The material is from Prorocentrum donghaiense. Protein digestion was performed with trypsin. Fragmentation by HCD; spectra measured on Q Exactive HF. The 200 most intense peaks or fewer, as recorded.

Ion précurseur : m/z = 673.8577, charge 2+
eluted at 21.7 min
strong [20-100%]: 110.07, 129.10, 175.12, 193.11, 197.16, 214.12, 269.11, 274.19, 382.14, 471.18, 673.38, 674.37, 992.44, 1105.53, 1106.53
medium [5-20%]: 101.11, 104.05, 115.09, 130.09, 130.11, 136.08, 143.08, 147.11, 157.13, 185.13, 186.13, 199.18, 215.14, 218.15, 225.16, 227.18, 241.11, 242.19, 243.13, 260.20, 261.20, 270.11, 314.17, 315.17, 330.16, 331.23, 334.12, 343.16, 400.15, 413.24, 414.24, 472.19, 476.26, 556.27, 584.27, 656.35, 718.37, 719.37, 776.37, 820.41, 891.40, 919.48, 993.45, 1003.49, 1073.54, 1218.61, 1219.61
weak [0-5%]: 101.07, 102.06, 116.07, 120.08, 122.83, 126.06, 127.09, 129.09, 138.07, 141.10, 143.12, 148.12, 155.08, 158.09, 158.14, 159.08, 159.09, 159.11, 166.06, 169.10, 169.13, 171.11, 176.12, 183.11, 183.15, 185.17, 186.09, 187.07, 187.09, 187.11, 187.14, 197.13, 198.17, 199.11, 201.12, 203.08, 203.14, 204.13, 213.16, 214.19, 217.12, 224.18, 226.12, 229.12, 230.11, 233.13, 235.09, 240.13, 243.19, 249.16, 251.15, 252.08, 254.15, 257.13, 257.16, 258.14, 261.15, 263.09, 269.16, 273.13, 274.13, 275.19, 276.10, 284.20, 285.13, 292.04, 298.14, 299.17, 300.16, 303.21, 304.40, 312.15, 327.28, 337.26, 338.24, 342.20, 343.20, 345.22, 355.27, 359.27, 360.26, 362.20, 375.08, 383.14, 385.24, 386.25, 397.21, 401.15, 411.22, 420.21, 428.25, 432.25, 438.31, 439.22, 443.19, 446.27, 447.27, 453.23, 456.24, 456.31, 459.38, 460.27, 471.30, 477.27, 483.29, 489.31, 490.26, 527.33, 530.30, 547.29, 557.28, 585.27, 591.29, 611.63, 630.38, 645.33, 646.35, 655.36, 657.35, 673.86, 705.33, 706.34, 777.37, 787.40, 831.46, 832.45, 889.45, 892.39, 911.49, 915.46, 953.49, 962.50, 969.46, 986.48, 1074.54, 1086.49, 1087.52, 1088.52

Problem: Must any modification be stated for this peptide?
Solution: No, nothing to report.

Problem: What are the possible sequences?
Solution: KILTDANDMAVR [99%]

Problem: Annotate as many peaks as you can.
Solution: 1105.53 (y10) | 274.19 (y2) | 992.44 (y9) | 175.12 (y1) | 1106.53 (y10 isotope) | 776.37 (y7) | 476.26 (y4) | 891.40 (y8) | 1218.61 (y11) | 993.45 (y9 isotope) | 101.11 (a1) | 242.19 (b2) | 330.16 (internal LTD) | 225.16 (b2-17) | 104.05 (Imm-M) | 1219.61 (y11 isotope) | 312.15 (internal LTD-18) | 337.26 (b3-18) | 214.19 (a2) | 224.18 (b2-18) | 158.09 (y1-17) | 355.27 (b3) | 591.29 (y5) | 673.86 (parent^2) | 705.33 (y6) | 327.28 (a3) | 1087.52 (y10-18) | 345.22 (y3) | 176.12 (y1 isotope) | 1088.52 (y10-18 isotope) | 477.27 (y4 isotope) | 706.34 (y6 isotope) | 275.19 (y2 isotope) | 338.24 (b3-17) | 257.16 (y2-17) | 456.31 (b4) | 243.19 (b2 isotope) | 438.31 (b4-18)

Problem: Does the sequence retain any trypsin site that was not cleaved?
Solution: Cleavage was missed after K1, for a total of 1.

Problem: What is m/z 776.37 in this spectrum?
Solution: The peak at m/z 776.37 is assigned to y7, which represents the last 7 residues (ANDMAVR), charge 1+.

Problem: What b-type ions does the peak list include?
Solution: b2, b3 and b4.

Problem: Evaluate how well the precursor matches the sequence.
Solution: From the calculated m/z, 673.8585, an error of -1.1 ppm follows.